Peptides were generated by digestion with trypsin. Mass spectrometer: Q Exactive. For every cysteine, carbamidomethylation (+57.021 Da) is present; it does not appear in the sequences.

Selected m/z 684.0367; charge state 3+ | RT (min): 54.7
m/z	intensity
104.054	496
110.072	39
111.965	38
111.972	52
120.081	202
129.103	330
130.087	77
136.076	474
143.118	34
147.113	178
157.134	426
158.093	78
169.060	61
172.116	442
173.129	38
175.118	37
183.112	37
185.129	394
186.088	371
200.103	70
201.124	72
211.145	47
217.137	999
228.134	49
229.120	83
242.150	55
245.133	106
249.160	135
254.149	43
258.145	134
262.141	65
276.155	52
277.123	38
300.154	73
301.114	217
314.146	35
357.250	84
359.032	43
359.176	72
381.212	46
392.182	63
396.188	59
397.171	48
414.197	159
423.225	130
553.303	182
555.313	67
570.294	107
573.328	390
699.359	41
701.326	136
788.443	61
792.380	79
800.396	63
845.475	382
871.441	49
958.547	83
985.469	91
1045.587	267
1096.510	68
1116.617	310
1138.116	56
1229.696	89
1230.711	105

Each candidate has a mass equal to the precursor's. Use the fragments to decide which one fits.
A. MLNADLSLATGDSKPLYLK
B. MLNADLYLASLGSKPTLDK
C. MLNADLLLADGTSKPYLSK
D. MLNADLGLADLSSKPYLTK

B, peptide MLNADLYLASLGSKPTLDK.

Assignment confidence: 99%
Fragment ions:
y1: 147.113
y2: 262.141
y5: 573.328
y7: 788.443
y8: 845.475
y9: 958.547
y10: 1045.587
y11: 1116.617
y12: 1229.696
b2: 245.133
b3: 359.176
y1-H2O: 129.103
y1-NH3: 130.087
y5-H2O: 555.313
a2: 217.137
int. LA-CO: 157.134
int. NA-CO: 158.093
int. SL-CO: 173.129
int. SL-H2O: 183.112
int. LA: 185.129
int. NA: 186.088
int. SL: 201.124
int. LN: 228.134
int. DL: 229.120
int. SLG: 258.145
int. ADL: 300.154
int. NAD: 301.114
int. DLY: 392.182
int. LNAD: 414.197
imm M: 104.054
imm Y: 136.076